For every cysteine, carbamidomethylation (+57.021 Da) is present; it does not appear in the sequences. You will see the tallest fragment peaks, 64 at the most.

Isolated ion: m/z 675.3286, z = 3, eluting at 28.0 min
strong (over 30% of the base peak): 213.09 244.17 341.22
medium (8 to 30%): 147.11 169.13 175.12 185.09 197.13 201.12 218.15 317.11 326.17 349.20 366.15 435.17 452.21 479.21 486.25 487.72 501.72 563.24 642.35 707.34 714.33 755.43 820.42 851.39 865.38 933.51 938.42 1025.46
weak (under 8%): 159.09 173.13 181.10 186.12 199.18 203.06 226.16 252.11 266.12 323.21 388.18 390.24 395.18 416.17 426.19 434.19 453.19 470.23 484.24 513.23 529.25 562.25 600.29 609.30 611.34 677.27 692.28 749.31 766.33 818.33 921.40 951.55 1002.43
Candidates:
1. QWHQEGCFPVLTAEPPK, probability 99%
Precursor mass error: +0.9 ppm
Bonds covered: 8 of 16
Protein: Beta-crystallin B1 (Crybb1, Q9WVJ5)
Organism: Mus musculus
Order not fixed by the main ion series: Q1-H3, Q4-G6, C7-F8, P9-V10, T12-E14
Ion assignments:
y3 341.22
y2 244.17
y1 147.11
b3 452.21
y7 755.43
y6 642.35
b4-NH3 563.24
b3-NH3 435.17
y9 951.55
b6-NH3 749.31
b5-NH3 692.28
b4-H2O 562.25
b6 766.33
b3-H2O 434.19
internal PVLTAE 611.34
Imm-W 159.09

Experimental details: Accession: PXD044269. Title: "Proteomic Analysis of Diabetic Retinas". The sample is from Mus musculus. Conditions of this sample: strain: C57BL/6J; material: retina; extract: global proteome (no glycan enrichment). The proteins had been digested by trypsin. Run on LTQ Orbitrap Velos, fragmented with HCD.